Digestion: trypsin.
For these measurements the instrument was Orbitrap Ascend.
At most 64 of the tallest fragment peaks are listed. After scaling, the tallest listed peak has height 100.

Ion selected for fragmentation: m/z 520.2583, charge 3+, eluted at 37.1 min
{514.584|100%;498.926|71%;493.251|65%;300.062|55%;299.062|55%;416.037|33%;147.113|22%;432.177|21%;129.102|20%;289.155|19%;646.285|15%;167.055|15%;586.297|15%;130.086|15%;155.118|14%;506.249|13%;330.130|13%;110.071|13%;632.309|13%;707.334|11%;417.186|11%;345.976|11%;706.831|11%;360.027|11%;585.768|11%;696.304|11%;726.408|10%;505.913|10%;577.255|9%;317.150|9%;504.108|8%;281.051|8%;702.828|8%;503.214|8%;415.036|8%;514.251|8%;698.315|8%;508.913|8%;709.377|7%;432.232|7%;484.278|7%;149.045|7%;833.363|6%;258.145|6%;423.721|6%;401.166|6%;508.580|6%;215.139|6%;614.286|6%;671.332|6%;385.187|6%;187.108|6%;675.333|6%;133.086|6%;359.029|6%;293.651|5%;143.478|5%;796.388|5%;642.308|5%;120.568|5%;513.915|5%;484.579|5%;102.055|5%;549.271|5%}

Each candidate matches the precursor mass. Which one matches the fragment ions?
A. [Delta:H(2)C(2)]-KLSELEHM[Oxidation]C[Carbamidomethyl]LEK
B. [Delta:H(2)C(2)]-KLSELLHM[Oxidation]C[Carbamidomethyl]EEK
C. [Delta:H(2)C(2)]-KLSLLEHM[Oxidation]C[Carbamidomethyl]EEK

Option A: [Delta:H(2)C(2)]-KLSELEHM[Oxidation]C[Carbamidomethyl]LEK. Tally of matched b and y ions: 14 for A, 7 for B and 6 for C.

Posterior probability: 0.90
Labelled peaks:
  102.055 immonium E
  110.071 immonium H
  129.102 y1-H2O
  130.086 y1-NH3
  147.113 y1
  155.118 b1
  258.145 y2-H2O
  385.187 y6-CH4SO++
  417.186 y6++
  423.721 b7-NH3++
  432.232 b7++
  484.278 b4
  498.926 p-CH4SO+++
  514.251 p-H2O+++
  514.584 p-NH3+++
  549.271 y4
  577.255 b9-NH3++
  585.768 b9++
  614.286 y10-CH4SO++
  632.309 y5-CH4SO
  642.308 b10++
  646.285 y10++
  696.304 y5
  698.315 b11-NH3++
  702.828 y11++
  706.831 b11++
  707.334 b11++ isotope
  709.377 b6-NH3
  726.408 b6
  833.363 y6